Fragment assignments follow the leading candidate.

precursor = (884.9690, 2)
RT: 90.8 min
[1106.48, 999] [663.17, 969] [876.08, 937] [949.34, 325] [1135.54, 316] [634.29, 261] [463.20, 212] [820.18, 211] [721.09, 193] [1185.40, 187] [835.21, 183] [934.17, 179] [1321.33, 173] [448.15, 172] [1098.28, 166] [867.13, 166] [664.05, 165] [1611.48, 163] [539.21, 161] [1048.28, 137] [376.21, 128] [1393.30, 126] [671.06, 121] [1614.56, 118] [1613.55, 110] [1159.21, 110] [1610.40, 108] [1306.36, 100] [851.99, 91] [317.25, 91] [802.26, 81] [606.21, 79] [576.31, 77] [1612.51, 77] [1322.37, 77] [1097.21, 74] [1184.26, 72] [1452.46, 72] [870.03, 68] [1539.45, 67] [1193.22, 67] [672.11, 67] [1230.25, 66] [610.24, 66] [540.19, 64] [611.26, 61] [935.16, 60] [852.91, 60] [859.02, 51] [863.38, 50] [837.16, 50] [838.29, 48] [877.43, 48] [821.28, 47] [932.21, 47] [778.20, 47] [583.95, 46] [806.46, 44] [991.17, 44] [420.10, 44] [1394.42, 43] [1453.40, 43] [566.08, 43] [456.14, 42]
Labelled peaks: y1 at 376.21, y2 at 463.20, y3 at 576.31, y4 at 663.17, y5 at 778.20, y6 at 835.21, y7 at 949.34, y8 at 1048.28, y9 at 1135.54, y10 at 1321.33, y11 at 1452.46, b1 at 317.25, b2 at 448.15, b3 at 634.29, b4 at 721.09, b5 at 820.18, b6 at 934.17, b7 at 991.17, b8 at 1106.48, b9 at 1193.22, b10 at 1306.36, b11 at 1393.30, y7-NH3 at 932.21, b5-H2O at 802.26, a2 at 420.10, a3 at 606.21, p-H2O²⁺ at 876.08, y4 isotope at 664.05, b5 isotope at 821.28, b6 isotope at 935.16, y10 isotope at 1322.37, b11 isotope at 1394.42, y11 isotope at 1453.40
Top candidate: [+229.1629]-SMWSVNGDSISK[+229.1629]
Posterior probability: 0.99
Calculated monoisotopic mass: 1767.9231 Da
Share of listed intensity explained: 72%
Bond coverage: 11 of 11
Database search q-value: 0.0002
Protein: Synaptojanin-1 (Synj1, Q8CHC4)
Protein positions: 427-438
Organism: Mus musculus
Neutral mass: 1767.923 Da

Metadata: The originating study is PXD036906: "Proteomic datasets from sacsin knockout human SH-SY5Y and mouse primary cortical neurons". Origin (species): Mus musculus. The proteins underwent trypsin digestion. Fragmentation used: CID. Fragment m/z values are accurate only to about 0.5.